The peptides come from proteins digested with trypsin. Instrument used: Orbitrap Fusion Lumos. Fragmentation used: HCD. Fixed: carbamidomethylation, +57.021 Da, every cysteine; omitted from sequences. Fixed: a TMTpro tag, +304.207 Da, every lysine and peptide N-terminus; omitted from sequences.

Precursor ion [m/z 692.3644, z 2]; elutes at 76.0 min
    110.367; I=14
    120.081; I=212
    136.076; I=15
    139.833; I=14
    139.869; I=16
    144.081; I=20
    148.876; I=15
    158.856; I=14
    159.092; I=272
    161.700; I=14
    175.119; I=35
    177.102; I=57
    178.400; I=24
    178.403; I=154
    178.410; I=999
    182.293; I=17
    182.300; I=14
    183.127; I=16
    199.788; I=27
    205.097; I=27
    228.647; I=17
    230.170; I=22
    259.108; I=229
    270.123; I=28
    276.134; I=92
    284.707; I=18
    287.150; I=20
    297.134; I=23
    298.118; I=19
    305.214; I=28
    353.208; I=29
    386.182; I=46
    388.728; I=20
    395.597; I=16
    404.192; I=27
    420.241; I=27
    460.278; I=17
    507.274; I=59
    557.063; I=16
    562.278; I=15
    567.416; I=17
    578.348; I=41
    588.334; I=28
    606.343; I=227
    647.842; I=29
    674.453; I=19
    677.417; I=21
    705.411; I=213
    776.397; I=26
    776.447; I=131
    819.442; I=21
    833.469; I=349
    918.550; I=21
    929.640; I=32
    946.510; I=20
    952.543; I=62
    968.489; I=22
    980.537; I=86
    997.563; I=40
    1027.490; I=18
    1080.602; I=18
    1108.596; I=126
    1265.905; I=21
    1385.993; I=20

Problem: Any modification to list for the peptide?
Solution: None to report.

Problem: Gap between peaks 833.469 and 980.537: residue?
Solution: The step is 147.068; phenylalanine (F) has residue mass 147.068 and matches it.

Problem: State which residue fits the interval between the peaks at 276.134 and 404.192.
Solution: Delta = 128.058; match: glutamine (Q) (residue mass 128.059).

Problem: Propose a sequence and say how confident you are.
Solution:
#1 DSVVAGFQWA (confident)

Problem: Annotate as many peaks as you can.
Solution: F immonium at 120.08 | W immonium at 159.09 | int GF-CO at 177.10 | int GF at 205.10 | y2 at 276.13 | cleaved tag at 305.21 | y3-H2O at 386.18 | y3 at 404.19 | b1 at 420.24 | b2 at 507.27 | a3 at 578.35 | b3-H2O at 588.33 | b3 at 606.34 | a4 at 677.42 | b4 at 705.41 | b5 at 776.45 | b6 at 833.47 | a7 at 952.54 | b7 at 980.54 | a8 at 1080.60 | b8 at 1108.60

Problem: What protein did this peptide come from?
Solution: Elongation factor 2 (EEF2, P13639), residues 677 to 686.

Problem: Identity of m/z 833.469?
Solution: At m/z 833.469 the ion is b6, which denotes the first 6 residues (DSVVAG), charge 1+.

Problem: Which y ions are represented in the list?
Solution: y2 and y3.